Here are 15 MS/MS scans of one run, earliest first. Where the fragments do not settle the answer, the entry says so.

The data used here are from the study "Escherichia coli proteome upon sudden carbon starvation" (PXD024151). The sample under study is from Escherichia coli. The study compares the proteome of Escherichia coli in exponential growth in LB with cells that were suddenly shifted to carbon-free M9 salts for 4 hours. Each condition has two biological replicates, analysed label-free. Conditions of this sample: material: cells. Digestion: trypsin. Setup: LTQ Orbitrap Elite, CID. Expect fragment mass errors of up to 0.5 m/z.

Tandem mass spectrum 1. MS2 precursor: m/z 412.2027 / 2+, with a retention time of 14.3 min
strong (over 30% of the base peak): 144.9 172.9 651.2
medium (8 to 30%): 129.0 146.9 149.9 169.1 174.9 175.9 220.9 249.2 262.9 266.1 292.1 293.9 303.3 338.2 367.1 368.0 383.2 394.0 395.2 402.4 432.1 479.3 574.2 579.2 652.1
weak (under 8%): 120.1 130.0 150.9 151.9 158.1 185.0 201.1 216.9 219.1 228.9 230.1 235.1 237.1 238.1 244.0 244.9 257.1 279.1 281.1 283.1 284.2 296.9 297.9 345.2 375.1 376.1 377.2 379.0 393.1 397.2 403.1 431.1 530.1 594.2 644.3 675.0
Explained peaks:
* 146.9 = y(1) +K
* 293.9 = y(2) +F
* 479.3 = y(4) +GQ
* 594.2 = y(5) +N(deam)
* 651.2 = y(6) +G
* 172.9 = b(2) +TA
* 230.1 = b(3) +G
* 530.1 = b(6) +N(deam)GQ
* 129.0 = y(1)-H2O
* 144.9 = a(2)
* 120.1 = immonium F
* 652.1 = y(6) isotope
Potential peptides:
#1 TAGN(deam)GQFK	95%
Share of listed intensity explained: 46%
Source protein: Glutamine-binding periplasmic protein (glnH, P0AEQ5)
Residues: 189-196

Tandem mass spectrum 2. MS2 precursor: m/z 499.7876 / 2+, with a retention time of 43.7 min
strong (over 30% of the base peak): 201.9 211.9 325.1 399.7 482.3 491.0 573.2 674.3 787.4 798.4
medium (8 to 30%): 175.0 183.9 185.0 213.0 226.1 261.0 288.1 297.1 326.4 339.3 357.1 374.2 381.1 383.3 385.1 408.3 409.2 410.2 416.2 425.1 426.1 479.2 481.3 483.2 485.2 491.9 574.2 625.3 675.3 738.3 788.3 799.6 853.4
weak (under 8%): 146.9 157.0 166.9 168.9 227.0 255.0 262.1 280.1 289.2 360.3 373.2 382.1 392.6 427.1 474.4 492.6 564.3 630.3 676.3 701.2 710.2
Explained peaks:
* 146.9 = y(1) +K
* 261.0 = y(2) +N
* 374.2 = y(3) +I
* 573.2 = y(5) +AQ
* 674.3 = y(6) +T
* 787.4 = y(7) +L
* 211.9 = b(2) +(+26)-AN
* 325.1 = b(3) +L
* 426.1 = b(4) +T
* 625.3 = b(6) +AQ
* 738.3 = b(7) +I
* 357.1 = y(3)-NH3
* 485.2 = y(4)-NH3
* 409.2 = b(4)-NH3
* 479.2 = b(5)-H2O
* 183.9 = a(2)
* 297.1 = a(3)
* 710.2 = a(7)
* 491.0 = precursor-H2O++
* 427.1 = b(4) isotope
* 574.2 = y(5) isotope
* 675.3 = y(6) isotope
* 788.3 = y(7) isotope
Potential peptides:
#1 (+26)-ANLTAQINK	85%
#2 something else	15%
Share of listed intensity explained: 50%
Source protein: Small ribosomal subunit protein bS20 (rpsT, P0A7U9)
Residues: 77-85

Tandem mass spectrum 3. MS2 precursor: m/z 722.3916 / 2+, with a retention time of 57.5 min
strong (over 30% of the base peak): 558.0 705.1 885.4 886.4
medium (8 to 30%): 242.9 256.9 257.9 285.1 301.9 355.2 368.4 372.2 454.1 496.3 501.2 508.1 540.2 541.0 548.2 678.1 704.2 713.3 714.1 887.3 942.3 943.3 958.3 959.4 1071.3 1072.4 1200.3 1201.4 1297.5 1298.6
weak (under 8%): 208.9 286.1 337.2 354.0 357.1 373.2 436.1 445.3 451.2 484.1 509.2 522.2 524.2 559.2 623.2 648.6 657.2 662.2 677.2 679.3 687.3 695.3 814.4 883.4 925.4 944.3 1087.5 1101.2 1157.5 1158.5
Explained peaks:
* 501.2 = y(4)
* 657.2 = y(6) +GV
* 885.4 = y(8) +PM
* 508.1 = y(9)++ +E
* 1071.3 = y(10) +G
* 1200.3 = y(11) +E
* 242.9 = b(2) +NK
* 372.2 = b(3) +E
* 558.0 = b(5) +GE
* 942.3 = b(9)
* 256.9 = y(2)-H2O
* 257.9 = y(2)-NH3
* 484.1 = y(4)-NH3
* 354.0 = b(3)-H2O
* 355.2 = b(3)-NH3
* 540.2 = b(5)-H2O
* 886.4 = y(8) isotope
* 1072.4 = y(10) isotope
Potential peptides:
#1 NKEGEPMGVIIQK isolated at M+1	99%
Share of listed intensity explained: 46%
Source protein: Arginine--tRNA ligase (argS, Q8XCH2)
Residues: 294-306

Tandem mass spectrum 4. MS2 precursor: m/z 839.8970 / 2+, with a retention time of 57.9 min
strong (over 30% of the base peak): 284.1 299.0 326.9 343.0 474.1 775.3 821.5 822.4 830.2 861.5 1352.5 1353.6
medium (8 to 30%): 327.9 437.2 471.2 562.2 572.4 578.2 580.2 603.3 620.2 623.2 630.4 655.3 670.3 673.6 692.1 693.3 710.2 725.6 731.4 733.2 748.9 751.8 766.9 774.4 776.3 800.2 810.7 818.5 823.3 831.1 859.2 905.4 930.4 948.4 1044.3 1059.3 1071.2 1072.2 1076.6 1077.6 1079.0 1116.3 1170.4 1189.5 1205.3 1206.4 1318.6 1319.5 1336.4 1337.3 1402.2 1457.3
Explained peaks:
* 343.0 = y(3) +PAR
* 471.2 = y(4) +Q
* 572.4 = y(5) +T
* 774.4 = y(7) +TT
* 861.5 = y(8) +S
* 948.4 = y(9) +S
* 1076.6 = y(10) +Q
* 1205.3 = y(11) +E
* 1352.5 = y(12) +F
* 326.9 = b(2) +(+26)-YH
* 474.1 = b(3) +F
* 603.3 = b(4) +E
* 731.4 = b(5) +Q
* 818.5 = b(6) +S
* 905.4 = b(7) +S
* 1336.4 = b(11)
* 655.3 = y(6)-H2O
* 930.4 = y(9)-H2O
* 800.2 = b(6)-H2O
* 1318.6 = b(11)-H2O
* 299.0 = a(2)
* 1077.6 = y(10) isotope
* 1206.4 = y(11) isotope
* 1337.3 = b(11) isotope
* 1353.6 = y(12) isotope
Potential peptides:
#1 (+26)-YHFEQSSTTTQPAR	80%
#2 something else	20%

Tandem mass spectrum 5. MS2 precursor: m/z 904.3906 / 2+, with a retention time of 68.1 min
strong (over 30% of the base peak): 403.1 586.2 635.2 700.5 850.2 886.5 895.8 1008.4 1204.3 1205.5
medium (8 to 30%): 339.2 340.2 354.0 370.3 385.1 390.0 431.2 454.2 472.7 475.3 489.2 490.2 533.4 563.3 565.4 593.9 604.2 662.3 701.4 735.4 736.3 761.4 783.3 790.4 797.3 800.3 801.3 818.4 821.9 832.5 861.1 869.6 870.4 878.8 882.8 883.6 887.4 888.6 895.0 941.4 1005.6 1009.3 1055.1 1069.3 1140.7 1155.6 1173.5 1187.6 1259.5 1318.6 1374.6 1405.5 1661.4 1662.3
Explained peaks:
* 475.3 = y(4)
* 635.2 = y(5) +C(cam)
* 736.3 = y(6) +T
* 850.2 = y(7) +N
* 454.2 = y(8)++ +G
* 1008.4 = y(9) +T
* 1318.6 = y(12) +NPV
* 1405.5 = y(13) +S
* 403.1 = b(4)
* 604.2 = b(6) +SN
* 800.3 = b(8) +PV
* 1173.5 = b(12)
* 385.1 = b(4)-H2O
* 586.2 = b(6)-H2O
* 783.3 = b(8)-NH3
* 895.8 = precursor-H2O++
* 1009.3 = y(9) isotope
Potential peptides:
#1 (fo)-GMGESNPVTGNTC(cam)DNVK	85%
#2 something else	15%
Share of listed intensity explained: 38%
Source protein: Outer membrane protein A (ompA, P0A911)
Residues: 299-315

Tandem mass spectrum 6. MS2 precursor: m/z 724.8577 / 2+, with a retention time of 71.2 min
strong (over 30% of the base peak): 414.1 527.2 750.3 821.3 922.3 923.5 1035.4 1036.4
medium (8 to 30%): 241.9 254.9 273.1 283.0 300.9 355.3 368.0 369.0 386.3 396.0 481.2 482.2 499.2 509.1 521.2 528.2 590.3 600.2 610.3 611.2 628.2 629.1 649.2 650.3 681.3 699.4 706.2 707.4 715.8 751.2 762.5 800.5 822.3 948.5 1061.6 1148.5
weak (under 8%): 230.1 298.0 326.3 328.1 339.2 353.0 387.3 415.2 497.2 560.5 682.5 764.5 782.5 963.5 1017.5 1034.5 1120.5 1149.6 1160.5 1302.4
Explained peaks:
* 521.2 = y(5)
* 649.2 = y(6) +Q
* 750.3 = y(7) +T
* 821.3 = y(8) +A
* 922.3 = y(9) +T
* 1035.4 = y(10) +L
* 1148.5 = y(11) +I
* 230.1 = b(3) +GDG
* 300.9 = b(4) +A
* 414.1 = b(5) +I
* 527.2 = b(6) +L
* 628.2 = b(7) +T
* 699.4 = b(8) +A
* 800.5 = b(9) +T
* 1302.4 = b(14)
* 1017.5 = y(10)-H2O
* 283.0 = b(4)-H2O
* 396.0 = b(5)-H2O
* 509.1 = b(6)-H2O
* 681.3 = b(8)-H2O
* 782.5 = b(9)-H2O
* 273.1 = a(4)
* 499.2 = a(6)
* 600.2 = a(7)
* 610.3 = y(12)++ or b(7)-H2O
* 715.8 = precursor-H2O++
* 415.2 = b(5) isotope
* 528.2 = b(6) isotope
* 629.1 = b(7) isotope
* 650.3 = y(6) isotope
* 682.5 = b(8)-H2O isotope
* 751.2 = y(7) isotope
* 822.3 = y(8) isotope
* 923.5 = y(9) isotope
* 1036.4 = y(10) isotope
* 1149.6 = y(11) isotope
Potential peptides:
#1 GDGAILTATQN(-nh3)GYGK	65%
#2 GDGAILTATQ(-nh3)NGYGK	5%
#3 something else	30%
Positional isomers that this scan does not fully resolve.

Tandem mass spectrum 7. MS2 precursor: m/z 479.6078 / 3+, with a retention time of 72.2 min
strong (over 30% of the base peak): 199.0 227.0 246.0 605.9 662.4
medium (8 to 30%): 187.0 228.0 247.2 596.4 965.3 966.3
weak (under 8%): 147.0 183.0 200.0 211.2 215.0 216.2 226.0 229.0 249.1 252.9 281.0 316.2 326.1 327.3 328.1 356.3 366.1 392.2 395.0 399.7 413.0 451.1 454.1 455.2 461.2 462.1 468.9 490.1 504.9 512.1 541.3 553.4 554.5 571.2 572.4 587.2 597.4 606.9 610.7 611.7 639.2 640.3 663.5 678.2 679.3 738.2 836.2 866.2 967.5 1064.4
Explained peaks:
* 147.0 = y(1) +K
* 246.0 = y(2) +V
* 571.2 = y(5) +PLD
* 399.7 = y(7)++ +VK
* 541.3 = y(10)++ +N(-nh3)GE
* 605.9 = y(11)++ +E
* 662.4 = y(12)++ +L
* 227.0 = b(2) +IL
* 639.2 = b(6)
* 738.2 = b(7) +V
* 596.4 = b(11)++
* 199.0 = a(2)
* 640.3 = b(6) isotope
Potential peptides:
#1 ILEN(-nh3)GEVKPLDVK	65%
#2 something else	35%

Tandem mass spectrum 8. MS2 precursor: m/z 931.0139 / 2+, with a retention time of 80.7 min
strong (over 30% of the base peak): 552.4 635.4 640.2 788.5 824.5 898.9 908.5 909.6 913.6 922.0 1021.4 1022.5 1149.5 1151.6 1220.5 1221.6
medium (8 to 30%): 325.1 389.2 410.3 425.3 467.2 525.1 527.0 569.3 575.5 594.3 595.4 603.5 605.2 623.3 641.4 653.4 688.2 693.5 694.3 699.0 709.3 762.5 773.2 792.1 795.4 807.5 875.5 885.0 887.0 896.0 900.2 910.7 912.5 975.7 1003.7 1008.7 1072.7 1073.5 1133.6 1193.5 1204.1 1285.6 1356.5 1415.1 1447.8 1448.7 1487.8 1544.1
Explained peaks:
* 594.3 = y(4)
* 807.5 = y(6) +VN
* 908.5 = y(7) +T
* 1021.4 = y(8) +L
* 1149.5 = y(9) +Q
* 575.5 = y(9)++
* 1220.5 = y(10) +A
* 1447.8 = y(12) +NI
* 795.4 = y(14)++ +AA
* 527.0 = b(6)
* 640.2 = b(7) +I
* 325.1 = b(4)-NH3
* 623.3 = b(7)-NH3
* 694.3 = b(8)-NH3
* 909.6 = y(7) isotope
* 1221.6 = y(10) isotope
* 1448.7 = y(12) isotope
Potential peptides:
#1 AQAAANIAQLTVNRYQK isolated at M+1	99%
Share of listed intensity explained: 36%
Source protein: Multidrug efflux pump subunit AcrA (acrA, P0AE07)
Residues: 115-131

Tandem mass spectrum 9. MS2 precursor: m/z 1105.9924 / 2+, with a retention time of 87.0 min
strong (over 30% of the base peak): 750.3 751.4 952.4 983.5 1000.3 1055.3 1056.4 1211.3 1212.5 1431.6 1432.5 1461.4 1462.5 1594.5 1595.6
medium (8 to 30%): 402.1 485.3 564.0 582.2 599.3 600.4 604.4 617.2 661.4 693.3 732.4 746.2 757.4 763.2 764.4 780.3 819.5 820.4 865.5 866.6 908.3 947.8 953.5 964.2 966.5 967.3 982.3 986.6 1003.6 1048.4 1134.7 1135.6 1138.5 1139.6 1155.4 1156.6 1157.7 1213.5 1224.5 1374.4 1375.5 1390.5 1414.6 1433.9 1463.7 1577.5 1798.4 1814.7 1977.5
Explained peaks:
* 582.2 = y(5)
* 750.3 = y(7) +PA
* 865.5 = y(8) +D
* 952.4 = y(9) +S
* 1055.3 = y(10) +C
* 1211.3 = y(12) +GV
* 1374.4 = y(13) +Y
* 1431.6 = y(14) +G
* 1594.5 = y(15) +Y
* 947.8 = y(18)++ +NSV
* 617.2 = b(6)
* 780.3 = b(7) +Y
* 1000.3 = b(9) +GY
* 1156.6 = b(11) +GV
* 1461.4 = b(14) +CSD
* 1814.7 = b(18)
* 732.4 = y(7)-H2O
* 1577.5 = y(15)-NH3
* 599.3 = b(6)-H2O
* 763.2 = b(7)-NH3
* 820.4 = b(8)-NH3
* 982.3 = b(9)-H2O
* 983.5 = b(9)-NH3
* 1138.5 = b(11)-H2O
* 751.4 = y(7) isotope
* 866.6 = y(8) isotope
* 953.5 = y(9) isotope
* 1056.4 = y(10) isotope
* 1139.6 = b(11)-H2O isotope
* 1157.7 = b(11) isotope
* 1212.5 = y(12) isotope
* 1375.5 = y(13) isotope
* 1432.5 = y(14) isotope
* 1462.5 = b(14) isotope
Potential peptides:
#1 TSQNSVYGYGVCSDPANAYSK	99%
Share of listed intensity explained: 73%
Source protein: Ferrichrome outer membrane transporter/phage receptor (fhuA, P06971)
Residues: 340-360

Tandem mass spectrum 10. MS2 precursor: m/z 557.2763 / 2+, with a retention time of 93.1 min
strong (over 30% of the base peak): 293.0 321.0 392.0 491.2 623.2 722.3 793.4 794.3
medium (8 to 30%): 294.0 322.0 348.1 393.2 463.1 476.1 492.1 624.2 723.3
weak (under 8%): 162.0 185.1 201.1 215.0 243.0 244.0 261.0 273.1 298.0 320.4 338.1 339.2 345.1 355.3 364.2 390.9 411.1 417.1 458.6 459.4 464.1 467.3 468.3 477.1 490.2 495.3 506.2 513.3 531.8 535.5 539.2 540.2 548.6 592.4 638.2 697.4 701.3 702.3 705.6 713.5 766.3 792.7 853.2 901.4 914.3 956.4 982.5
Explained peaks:
* 261.0 = y(3) +GGK
* 348.1 = y(4) +S
* 476.1 = y(5) +Q
* 623.2 = y(6) +F
* 722.3 = y(7) +V
* 793.4 = y(8) +A
* 956.4 = y(9) +Y
* 321.0 = b(2) +(+26)-MY
* 392.0 = b(3) +A
* 491.2 = b(4) +V
* 638.2 = b(5) +F
* 766.3 = b(6) +Q
* 853.2 = b(7) +S
* 243.0 = y(3)-H2O
* 293.0 = a(2)
* 463.1 = a(4)
* 393.2 = b(3) isotope
* 477.1 = y(5) isotope
* 492.1 = b(4) isotope
* 624.2 = y(6) isotope
* 723.3 = y(7) isotope
* 794.3 = y(8) isotope
Potential peptides:
#1 (+26)-MYAVFQSGGK	80%
#2 something else	20%

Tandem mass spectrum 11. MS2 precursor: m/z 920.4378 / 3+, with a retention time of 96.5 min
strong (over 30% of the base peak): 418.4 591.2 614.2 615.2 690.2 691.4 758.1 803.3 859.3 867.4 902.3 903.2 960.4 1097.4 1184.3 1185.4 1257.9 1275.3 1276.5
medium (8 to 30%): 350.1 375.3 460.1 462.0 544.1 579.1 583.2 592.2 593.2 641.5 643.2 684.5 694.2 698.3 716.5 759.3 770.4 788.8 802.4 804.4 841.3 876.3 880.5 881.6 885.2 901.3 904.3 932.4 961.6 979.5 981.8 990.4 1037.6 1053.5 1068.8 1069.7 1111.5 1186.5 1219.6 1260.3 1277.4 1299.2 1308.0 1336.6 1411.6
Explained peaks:
* 614.2 = y(6)
* 802.4 = y(8) +ST
* 960.4 = y(10) +GT
* 1097.4 = y(11) +H
* 1411.6 = y(14) +LNS
* 902.3 = y(17)++ +IDY
* 350.1 = b(3) +M(ox)AM
* 544.1 = b(5) +HG
* 643.2 = b(6) +V
* 758.1 = b(7) +D
* 859.3 = b(8) +T
* 1184.3 = b(11) or y(12)
* 759.3 = b(7) isotope
Potential peptides:
#1 M(ox)AMHGVDTPIDYLNSHGTSTPVGDVK isolated at M+1	50%
#2 M(ox)AMHGVDTPIDYLN(deam)SHGTSTPVGDVK	20%
#3 MAM(ox)HGVDTPIDYLN(deam)SHGTSTPVGDVK	10%
#4 something else	20%
Source protein: 3-oxoacyl-[acyl-carrier-protein] synthase 1 (fabB, P0A953)
Residues: 283-308

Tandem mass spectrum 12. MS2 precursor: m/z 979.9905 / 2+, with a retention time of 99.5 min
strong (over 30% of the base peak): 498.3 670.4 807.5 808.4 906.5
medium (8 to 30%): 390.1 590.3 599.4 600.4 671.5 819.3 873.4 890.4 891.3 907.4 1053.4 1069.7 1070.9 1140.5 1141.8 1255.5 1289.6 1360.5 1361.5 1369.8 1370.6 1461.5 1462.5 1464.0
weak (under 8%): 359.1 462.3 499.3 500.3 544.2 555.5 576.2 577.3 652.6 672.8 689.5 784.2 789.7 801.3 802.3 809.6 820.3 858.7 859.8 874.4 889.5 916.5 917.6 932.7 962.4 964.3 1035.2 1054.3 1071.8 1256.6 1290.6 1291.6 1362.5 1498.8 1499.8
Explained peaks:
* 498.3 = y(4)
* 599.4 = y(5) +T
* 670.4 = y(6) +A
* 807.5 = y(7) +H
* 906.5 = y(8) +V
* 1069.7 = y(9) +Y
* 1140.5 = y(10) +A
* 1255.5 = y(11) +D
* 1369.8 = y(12) +N
* 1498.8 = y(13) +E
* 390.1 = b(3) +(+26)-SEF
* 590.3 = b(5) +AE
* 819.3 = b(7) +ND
* 890.4 = b(8) +A
* 1053.4 = b(9) +Y
* 1289.6 = b(11) +VH
* 1360.5 = b(12) +A
* 889.5 = y(8)-NH3
* 801.3 = b(7)-H2O
* 802.3 = b(7)-NH3
* 873.4 = b(8)-NH3
* 499.3 = y(4) isotope
* 671.5 = y(6) isotope
* 808.4 = y(7) isotope
* 820.3 = b(7) isotope
* 874.4 = b(8)-NH3 isotope
* 891.3 = b(8) isotope
* 1054.3 = b(9) isotope
* 1256.6 = y(11) isotope
* 1290.6 = b(11) isotope
* 1361.5 = b(12) isotope
* 1370.6 = y(12) isotope
* 1499.8 = y(13) isotope
Potential peptides:
#1 (+26)-SEFAENDAYVHATPLIR	90%
Share of listed intensity explained: 70%
Source protein: Dihydrolipoyllysine-residue acetyltransferase component of pyruvate dehydrogenase complex (aceF, P06959)
Residues: 318-334

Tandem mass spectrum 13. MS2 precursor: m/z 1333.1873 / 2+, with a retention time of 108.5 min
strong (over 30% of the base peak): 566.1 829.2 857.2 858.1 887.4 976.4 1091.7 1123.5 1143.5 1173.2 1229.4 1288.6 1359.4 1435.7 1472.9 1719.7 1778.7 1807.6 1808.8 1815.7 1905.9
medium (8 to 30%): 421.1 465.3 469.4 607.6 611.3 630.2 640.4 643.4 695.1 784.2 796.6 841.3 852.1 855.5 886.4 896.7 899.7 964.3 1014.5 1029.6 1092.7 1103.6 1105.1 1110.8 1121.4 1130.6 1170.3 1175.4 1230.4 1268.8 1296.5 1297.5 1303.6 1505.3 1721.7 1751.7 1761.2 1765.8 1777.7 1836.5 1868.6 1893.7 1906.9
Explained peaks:
* 887.4 = y(10)
* 1143.5 = y(13) +GAK
* 1359.4 = y(15) +ES
* 1472.9 = y(16) +I
* 1807.6 = y(19) +SFT
* 1110.8 = y(23)++
* 630.2 = b(6)
* 857.2 = b(8) +KV
* 1091.7 = b(10) +SF
* 1777.7 = b(17)
* 1123.5 = b(23)++
* 1173.2 = b(24)++ +V
* 852.1 = y(18)-H2O++
* 1288.6 = b(12)-NH3
* 1175.4 = b(11)-NH3 or y(24)++
* 1092.7 = b(10) isotope
* 1808.8 = y(19) isotope
Potential peptides:
#1 SLDEGQKVSFTIESGAKGPAAGN(deam)VTSL isolated at M+1	35%
#2 SLDEGQ(deam)KVSFTIESGAKGPAAGNVTSL isolated at M+1	20%
#3 something else	45%

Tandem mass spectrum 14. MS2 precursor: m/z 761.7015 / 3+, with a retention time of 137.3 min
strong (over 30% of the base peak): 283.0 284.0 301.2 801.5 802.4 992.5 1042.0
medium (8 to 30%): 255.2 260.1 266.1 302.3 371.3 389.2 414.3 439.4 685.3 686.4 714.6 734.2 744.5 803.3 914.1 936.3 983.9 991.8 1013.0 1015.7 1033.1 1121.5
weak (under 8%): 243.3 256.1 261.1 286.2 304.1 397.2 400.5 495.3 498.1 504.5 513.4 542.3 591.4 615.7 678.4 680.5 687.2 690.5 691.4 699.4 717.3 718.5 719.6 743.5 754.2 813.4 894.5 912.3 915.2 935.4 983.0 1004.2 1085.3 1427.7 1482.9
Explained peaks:
* 260.1 = y(2) +IK
* 389.2 = y(3) +E
* 591.4 = y(5) +SD
* 801.5 = y(7) +PL
* 1015.7 = y(9) +TI
* 935.4 = y(16)++
* 991.8 = y(17)++ +I
* 1042.0 = y(18)++ +V
* 1085.3 = y(19)++ +S
* 301.2 = b(3) +NSV
* 414.3 = b(4) +I
* 894.5 = b(8)
* 685.3 = b(12)++
* 371.3 = y(3)-H2O
* 983.0 = y(17)-H2O++
* 397.2 = b(4)-NH3
* 678.4 = b(6)-H2O
* 802.4 = y(7) isotope
Potential peptides:
#1 NSVIDEVVVC(cam)DTIPLSDEIK with a calcium ion in place of two protons (+37.947 Da); the site is not settled	90%
Source protein: Ribose-phosphate pyrophosphokinase (prs, P0A719)
Residues: 263-282

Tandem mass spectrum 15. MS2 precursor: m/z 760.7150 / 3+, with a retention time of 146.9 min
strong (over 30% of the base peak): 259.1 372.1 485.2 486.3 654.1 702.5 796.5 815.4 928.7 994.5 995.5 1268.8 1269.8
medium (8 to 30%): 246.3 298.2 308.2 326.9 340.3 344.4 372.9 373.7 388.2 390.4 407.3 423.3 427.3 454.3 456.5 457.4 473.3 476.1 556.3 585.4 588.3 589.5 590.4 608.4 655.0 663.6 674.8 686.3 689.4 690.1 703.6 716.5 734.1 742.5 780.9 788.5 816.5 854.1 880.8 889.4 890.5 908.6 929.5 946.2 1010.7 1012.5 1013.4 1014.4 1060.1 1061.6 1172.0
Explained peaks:
* 246.3 = y(2) +VK
* 388.2 = y(4) +AA
* 588.3 = y(6) +SL
* 702.5 = y(7) +N
* 815.4 = y(8) +L
* 928.7 = y(9) +L
* 1268.8 = y(12) +PNE
* 796.5 = y(15)++ +GID(k)
* 854.1 = y(16)++ +D
* 889.4 = y(17)++ +A
* 946.2 = y(18)++ +I
* 390.4 = b(3) +EM(ox)L
* 689.4 = b(6) +IAD
* 1012.5 = b(9) +GID(k)
* 259.1 = b(2)-H2O
* 556.3 = b(5)-H2O
* 994.5 = b(9)-H2O
* 780.9 = b(14)-H2O++
* 703.6 = y(7) isotope
* 816.5 = y(8) isotope
* 1269.8 = y(12) isotope
Potential peptides:
#1 EM(ox)LIADGIDPNELLNSLAAVK with a potassium ion in place of a proton (+37.956 Da) (unlocalised)	90%
Source protein: DNA-binding protein H-NS (hns, P0ACG0)
Residues: 63-83